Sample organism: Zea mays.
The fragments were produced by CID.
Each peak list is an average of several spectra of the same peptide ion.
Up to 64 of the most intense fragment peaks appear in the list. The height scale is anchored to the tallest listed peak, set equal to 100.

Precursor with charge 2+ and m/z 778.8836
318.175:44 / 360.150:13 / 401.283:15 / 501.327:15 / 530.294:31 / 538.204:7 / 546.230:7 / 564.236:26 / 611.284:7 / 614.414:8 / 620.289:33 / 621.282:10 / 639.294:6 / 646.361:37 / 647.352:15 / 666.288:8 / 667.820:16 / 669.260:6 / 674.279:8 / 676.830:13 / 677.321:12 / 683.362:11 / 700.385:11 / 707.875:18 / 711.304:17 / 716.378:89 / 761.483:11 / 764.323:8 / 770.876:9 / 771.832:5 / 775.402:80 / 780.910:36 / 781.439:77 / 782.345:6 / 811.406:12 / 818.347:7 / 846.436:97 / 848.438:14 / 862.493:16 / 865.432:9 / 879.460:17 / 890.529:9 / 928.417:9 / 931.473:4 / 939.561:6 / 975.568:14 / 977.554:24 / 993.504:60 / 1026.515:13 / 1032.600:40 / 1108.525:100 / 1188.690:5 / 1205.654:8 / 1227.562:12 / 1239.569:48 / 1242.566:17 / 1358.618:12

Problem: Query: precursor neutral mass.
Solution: Neutral mass = 2 × (m/z − 1.00728) = 1555.753 Da.

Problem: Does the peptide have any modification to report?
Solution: No, none to report.

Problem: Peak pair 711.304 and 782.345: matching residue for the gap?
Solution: They sit 71.041 apart, and that matches alanine (A) (residue mass 71.037).

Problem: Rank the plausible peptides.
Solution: GFIMDFAENMILR (secure, 99%)

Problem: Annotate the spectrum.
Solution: b(3) at 318.175 | int IMD at 360.150 | y(3) at 401.283 | b(5)-H2O at 546.230 | b(5) at 564.236 | y(10)-H2O^2 at 611.284 | y(10)^2 at 620.289 | y(5) at 646.361 | y(11)-H2O^2 at 667.820 | y(11)^2 at 676.830 | y(11)^2 iso1 at 677.321 | b(6) at 711.304 | b(7)-H2O at 764.323 | y(6) at 775.402 | b(7) at 782.345 | y(7) at 846.436 | y(8) at 993.504 | y(9) at 1108.525 | y(10) at 1239.569